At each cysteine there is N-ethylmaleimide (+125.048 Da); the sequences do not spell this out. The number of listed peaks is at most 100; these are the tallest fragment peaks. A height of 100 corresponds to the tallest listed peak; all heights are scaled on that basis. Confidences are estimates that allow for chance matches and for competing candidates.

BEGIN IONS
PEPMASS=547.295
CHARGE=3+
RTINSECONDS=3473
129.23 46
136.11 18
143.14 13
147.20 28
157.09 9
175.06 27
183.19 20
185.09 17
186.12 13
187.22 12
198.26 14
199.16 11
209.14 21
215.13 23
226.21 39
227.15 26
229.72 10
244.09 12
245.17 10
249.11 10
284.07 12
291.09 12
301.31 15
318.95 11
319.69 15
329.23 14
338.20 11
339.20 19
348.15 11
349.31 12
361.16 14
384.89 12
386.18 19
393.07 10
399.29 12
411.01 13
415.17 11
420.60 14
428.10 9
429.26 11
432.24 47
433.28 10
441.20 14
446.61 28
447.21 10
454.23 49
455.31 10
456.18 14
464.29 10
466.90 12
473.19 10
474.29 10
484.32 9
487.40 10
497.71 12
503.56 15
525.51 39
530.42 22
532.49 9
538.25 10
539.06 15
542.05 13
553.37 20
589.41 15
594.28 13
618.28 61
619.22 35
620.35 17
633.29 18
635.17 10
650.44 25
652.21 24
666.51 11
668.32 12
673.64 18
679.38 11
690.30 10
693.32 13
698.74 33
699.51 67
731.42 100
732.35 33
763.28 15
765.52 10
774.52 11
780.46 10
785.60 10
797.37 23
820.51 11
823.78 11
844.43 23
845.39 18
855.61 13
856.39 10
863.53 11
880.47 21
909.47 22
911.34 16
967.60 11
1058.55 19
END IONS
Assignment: DKPLKDVIIADCGK (99%)
Modifications: only the fixed ones
Molecular formula: C72H122N18O23S
Monoisotopic mass: 1638.8651 Da
Explained intensity: 31%
Backbone bonds with an ion: 10 of 13
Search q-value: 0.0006
Organism: Homo sapiens
Observed mass: 1638.863 Da
Ions assigned: 129.23 y1-H2O, 147.20 y1, 226.21 b2-H2O, 244.09 b2, 432.24 y3, 433.28 y3 isotope, 454.23 b4, 618.28 y5, 650.44 y11++, 679.38 b6-H2O, 698.74 y12++, 731.42 y6, 732.35 y6 isotope, 763.28 y13++, 844.43 y7, 909.47 b8, 1058.55 y9

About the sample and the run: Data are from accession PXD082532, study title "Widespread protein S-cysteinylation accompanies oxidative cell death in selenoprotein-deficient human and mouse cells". Organisms in this study: Homo sapiens and Mus musculus. Enzymatic digestion was performed using trypsin. Spectra were recorded on Orbitrap Fusion Lumos using HCD fragmentation. Fragment tolerance: 0.5 m/z.